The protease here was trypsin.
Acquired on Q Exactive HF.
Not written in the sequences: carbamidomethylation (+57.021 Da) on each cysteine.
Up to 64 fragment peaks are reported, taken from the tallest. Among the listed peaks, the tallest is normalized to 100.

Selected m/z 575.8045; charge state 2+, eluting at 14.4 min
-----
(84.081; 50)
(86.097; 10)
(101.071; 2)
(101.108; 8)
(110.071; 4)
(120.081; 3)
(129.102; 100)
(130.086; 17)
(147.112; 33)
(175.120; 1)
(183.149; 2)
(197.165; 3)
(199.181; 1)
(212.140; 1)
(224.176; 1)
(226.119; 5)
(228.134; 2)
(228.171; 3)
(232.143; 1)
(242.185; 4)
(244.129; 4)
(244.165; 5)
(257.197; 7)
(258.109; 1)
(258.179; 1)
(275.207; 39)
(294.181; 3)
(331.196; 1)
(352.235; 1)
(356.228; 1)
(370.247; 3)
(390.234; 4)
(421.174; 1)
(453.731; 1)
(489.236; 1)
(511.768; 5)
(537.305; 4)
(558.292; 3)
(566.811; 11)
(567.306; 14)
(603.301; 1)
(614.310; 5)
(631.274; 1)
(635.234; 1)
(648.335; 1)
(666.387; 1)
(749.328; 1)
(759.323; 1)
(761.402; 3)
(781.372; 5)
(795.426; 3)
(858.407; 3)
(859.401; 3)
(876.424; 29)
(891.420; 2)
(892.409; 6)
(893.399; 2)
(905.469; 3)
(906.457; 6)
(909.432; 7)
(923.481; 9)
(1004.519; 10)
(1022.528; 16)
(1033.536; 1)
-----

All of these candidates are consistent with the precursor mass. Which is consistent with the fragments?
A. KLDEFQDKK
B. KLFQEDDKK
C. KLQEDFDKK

KLQEDFDKK, labeled C.

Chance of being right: 0.90
Fragment matches: 147.112 y1 | 275.207 y2 | 390.234 y3 | 537.305 y4 | 781.372 y6 | 909.432 y7 | 1022.528 y8 | 511.768 y8^2 | 242.185 b2 | 370.247 b3 | 614.310 b5 | 876.424 b7 | 1004.519 b8 | 129.102 y1-18 | 130.086 y1-17 | 257.197 y2-18 | 258.179 y2-17 | 891.420 y7-18 | 892.409 y7-17 | 224.176 b2-18 | 352.235 b3-18 | 858.407 b7-18 | 101.108 a1 | 566.811 precursor-18^2 | 567.306 precursor-17^2 | 244.129 internal DK | 258.109 internal QE | 84.081 imm(K-17) | 86.097 imm(L/I) | 101.071 imm(Q) | 120.081 imm(F)
Further peaks fit a co-eluting peptide: KVQEYLDKK [z=2] - 228.171 b2 | 356.228 b3 | 648.335 b5 | 666.387 y5 | 795.426 y6 | 923.481 y7